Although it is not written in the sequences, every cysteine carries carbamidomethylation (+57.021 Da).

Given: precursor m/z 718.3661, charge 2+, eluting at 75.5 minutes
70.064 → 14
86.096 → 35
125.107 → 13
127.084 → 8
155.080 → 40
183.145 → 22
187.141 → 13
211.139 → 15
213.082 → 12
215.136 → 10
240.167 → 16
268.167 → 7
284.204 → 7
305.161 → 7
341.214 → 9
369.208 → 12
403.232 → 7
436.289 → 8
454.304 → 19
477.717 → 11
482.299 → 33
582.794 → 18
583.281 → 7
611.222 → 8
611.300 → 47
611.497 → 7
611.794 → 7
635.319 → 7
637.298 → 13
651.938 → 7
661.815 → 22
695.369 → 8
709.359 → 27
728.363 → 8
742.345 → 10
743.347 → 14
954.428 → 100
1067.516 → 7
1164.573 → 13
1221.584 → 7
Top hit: LTGPIPDSFGEFR [0.99]
Chemical formula: C66H98N16O20
Intensity explained: 71%
Bond coverage: 6 of 12
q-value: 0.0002
Measured neutral mass: 1434.718 Da
Residues whose order the peaks leave open: P6-D7, S8-R13
Identified fragments:
70.064,immonium P
86.096,immonium L/I
127.084,GP-CO internal
155.080,GP internal
187.141,a2
215.136,b2
305.161,y2-NH3
369.208,b4
454.304,a5
477.717,y8²⁺
482.299,b5
582.794,y10²⁺
611.300,y11²⁺
637.298,y5-H2O
661.815,y12²⁺
709.359,parent-H2O²⁺
742.345,y6
954.428,y8
1067.516,y9
1164.573,y10
1221.584,y11

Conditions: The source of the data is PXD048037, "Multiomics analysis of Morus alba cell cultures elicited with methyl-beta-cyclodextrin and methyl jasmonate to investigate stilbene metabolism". Source organism: Morus alba. The sample: material: suspension culture cells; extract: total protein, phenol extraction, tryptic digest. Peptides were produced with trypsin as the protease. Setup: 6550 iFunnel Q-TOF LC/MS, CID.